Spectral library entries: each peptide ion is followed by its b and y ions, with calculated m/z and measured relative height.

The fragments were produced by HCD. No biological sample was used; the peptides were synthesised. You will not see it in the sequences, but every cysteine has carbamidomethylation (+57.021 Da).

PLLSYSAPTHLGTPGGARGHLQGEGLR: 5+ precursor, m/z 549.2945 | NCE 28
175.119	4 y1
211.144	100 b2
288.203	1 y2
324.228	25 b3
330.177	4 y6++
345.224	9 y3
386.719	7 y7++
411.260	7 b4
468.920	46 y14+++
474.267	3 y4
483.759	1 y9++
502.603	4 y15+++
521.610	10 y16+++
531.289	34 y5
534.280	10 b10++
559.304	10 y17+++
574.324	3 b5
590.822	4 b11++
604.991	21 y18+++
619.332	1 b12++
625.839	3 y12++
638.673	6 y19+++
654.350	6 y13++
657.678	10 b20+++
659.347	9 y6
661.356	4 b6
669.856	1 b13++
671.024	53 y20+++
694.703	27 y21+++
695.373	22 b21+++
702.876	32 y14++
718.383	7 b14++
723.714	72 y22+++
732.393	3 b7
753.400	3 y15++
778.068	46 y23+++
781.911	26 y16++
807.079	61 y24+++
838.453	10 y17++
844.774	4 y25+++
882.468	1 y26+++
906.982	3 y18++
930.493	1 b9
957.506	1 y19++
1006.033	5 y20++
1085.067	1 y22++

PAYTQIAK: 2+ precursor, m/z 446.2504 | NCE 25
147.113	19 y1
169.097	66 b2
218.150	16 y2
331.234	6 y3
332.160	11 b3
362.205	2 y6++
397.724	1 y7++
433.208	4 b4
459.293	6 y4
560.340	24 y5
561.267	15 b5
674.351	11 b6
723.404	100 y6
745.388	5 b7
794.441	74 y7

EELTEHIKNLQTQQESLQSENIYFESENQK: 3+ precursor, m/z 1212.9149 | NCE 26
275.171	16 y2
372.177	17 b3
389.214	24 y3
518.257	22 y4
605.289	66 y5
734.332	44 y6
739.326	24 b6
782.902	21 b13++
852.410	39 b7
881.400	89 y7
911.453	37 b15++
954.969	28 b16++
1011.511	45 b17++
1044.463	100 y8
1075.540	53 b18++
1157.547	27 y9
1183.577	23 b20++
1240.599	27 b21++
1271.590	33 y10
1297.141	38 b22++
1335.690	20 b11
1378.672	19 b23++
1487.665	55 y12
1615.724	27 y13

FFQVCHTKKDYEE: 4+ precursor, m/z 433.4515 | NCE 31
148.060	100 y1
277.103	4 y2
295.144	23 b2
423.203	16 b3
440.166	3 y3
456.719	3 y7++
479.554	4 y11+++
522.271	4 b4
525.249	15 y8++
528.577	4 y12+++
528.582	4 b12+++
605.264	28 y9++
654.798	38 y10++
683.288	9 y5
718.827	29 y11++
727.848	3 b11++
811.383	5 y6
912.431	8 y7
1049.490	5 y8
1209.521	3 y9

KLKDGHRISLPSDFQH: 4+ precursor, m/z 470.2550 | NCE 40
156.077	100 y1
216.106	1 y3++
242.186	8 b2
273.619	1 y4++
279.168	1 b7+++
284.135	7 y2
340.198	10 b6++
345.873	4 b9+++
365.661	14 y6++
370.281	2 b3
383.568	1 b10+++
418.248	8 b7++
431.204	12 y3
474.791	3 b8++
485.308	2 b4
518.307	26 b9++
546.231	12 y4
574.849	25 b10++
633.263	22 y5
679.389	2 b6
724.404	2 b13++
730.315	6 y6
835.490	1 b7
1035.606	1 b9

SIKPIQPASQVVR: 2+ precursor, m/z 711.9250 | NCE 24
175.119	2 y1
201.123	3 b2
274.187	1 y2
329.218	7 b3
418.255	1 b8++
426.271	2 b4
442.751	1 y8++
539.355	4 b5
547.819	20 y10++
588.346	2 y5
611.867	55 y11++
667.414	8 b6
668.409	2 y12++
756.436	27 y7
884.495	8 y8
997.579	4 y9
1094.632	100 y10
1222.727	2 y11
1248.731	1 b12

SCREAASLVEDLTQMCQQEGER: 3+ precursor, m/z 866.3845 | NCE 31
175.119	45 y1
361.183	56 y3
438.206	22 b8++
487.740	22 b9++
490.226	33 y4
609.775	30 b11++
618.284	27 y5
666.317	13 b12++
675.288	19 b6
716.840	31 b13++
746.343	33 y6
762.320	30 b7
846.390	15 b15++
875.404	89 b8
906.373	96 y7
974.472	53 b9
1037.414	100 y8
1103.515	25 b10
1165.472	38 y9
1218.542	73 b11
1266.520	43 y10
1331.626	18 b12

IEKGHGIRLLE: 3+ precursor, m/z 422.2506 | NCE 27
148.060	12 y1
243.134	7 b2
261.145	2 y2
283.158	3 b5++
374.229	1 y3
419.251	10 y7++
446.262	4 b8++
447.761	10 y8++
502.804	14 b9++
511.809	58 y9++
530.330	5 y4
559.346	8 b10++
565.309	1 b5
576.330	100 y10++
622.331	1 b6
643.414	4 y5
700.435	21 y6
837.494	4 y7
891.516	1 b8
894.516	12 y8
1004.600	1 b9